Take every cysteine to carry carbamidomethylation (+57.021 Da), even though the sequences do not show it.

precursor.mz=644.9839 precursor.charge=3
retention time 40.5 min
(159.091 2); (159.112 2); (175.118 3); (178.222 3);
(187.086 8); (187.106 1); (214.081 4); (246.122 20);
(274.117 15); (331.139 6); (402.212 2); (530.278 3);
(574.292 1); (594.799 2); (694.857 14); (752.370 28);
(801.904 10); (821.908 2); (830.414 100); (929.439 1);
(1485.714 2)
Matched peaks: 175.118: y1 +R | 574.292: y5 | 530.278: y9^2 | 594.799: y10^2 +E | 694.857: y12^2 +VT | 752.370: y13^2 +D | 801.904: y14^2 +V | 830.414: y15^2 +G | 274.117: b2 +SW | 331.139: b3 +G | 929.439: y8-NH3 | 1485.714: y13-H2O | 821.908: y15-NH3^2 | 246.122: a2 | 159.091: immonium W
Assignment: SWGVDVTELSREQAAER, probability 99%
Modified residues: none; Formula: C81H129N25O30; Intensity explained: 91%; Cleavages seen: 8 of 16; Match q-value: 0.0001; Residues the ladder does not order: S1-W2, V6-T7, L9-E12, Q13-E16

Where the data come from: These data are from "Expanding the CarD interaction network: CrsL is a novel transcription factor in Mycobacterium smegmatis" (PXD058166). In terms of species, the sample is from Mycolicibacterium smegmatis. The protease used was trypsin. Note that the data were acquired on Orbitrap Fusion Lumos with HCD fragmentation.